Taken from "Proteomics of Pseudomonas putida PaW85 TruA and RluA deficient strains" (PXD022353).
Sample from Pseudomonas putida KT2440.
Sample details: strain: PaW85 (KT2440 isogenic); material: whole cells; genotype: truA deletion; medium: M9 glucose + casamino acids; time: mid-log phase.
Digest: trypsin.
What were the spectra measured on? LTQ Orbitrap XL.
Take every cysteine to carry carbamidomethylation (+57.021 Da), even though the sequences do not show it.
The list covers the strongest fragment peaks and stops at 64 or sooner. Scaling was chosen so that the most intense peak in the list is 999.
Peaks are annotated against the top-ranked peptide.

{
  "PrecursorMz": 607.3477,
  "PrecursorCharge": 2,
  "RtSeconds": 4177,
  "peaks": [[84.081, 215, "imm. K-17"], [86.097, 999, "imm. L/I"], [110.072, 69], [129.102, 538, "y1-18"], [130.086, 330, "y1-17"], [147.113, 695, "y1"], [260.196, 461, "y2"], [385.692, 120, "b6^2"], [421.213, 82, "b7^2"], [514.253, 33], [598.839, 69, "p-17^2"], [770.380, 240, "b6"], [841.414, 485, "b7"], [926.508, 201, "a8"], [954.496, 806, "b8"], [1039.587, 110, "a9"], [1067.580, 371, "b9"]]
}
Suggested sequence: RLQENEALLK (probable, 90%)
Chemical formula: C52H92N16O17
Calculated monoisotopic mass: 1212.6826 Da
Mass error: -1.5 ppm
Matched intensity: 98%
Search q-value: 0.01
Source protein: Valine--tRNA ligase (valS, Q88P76)
Residues: 833-842
Taxon: Pseudomonas putida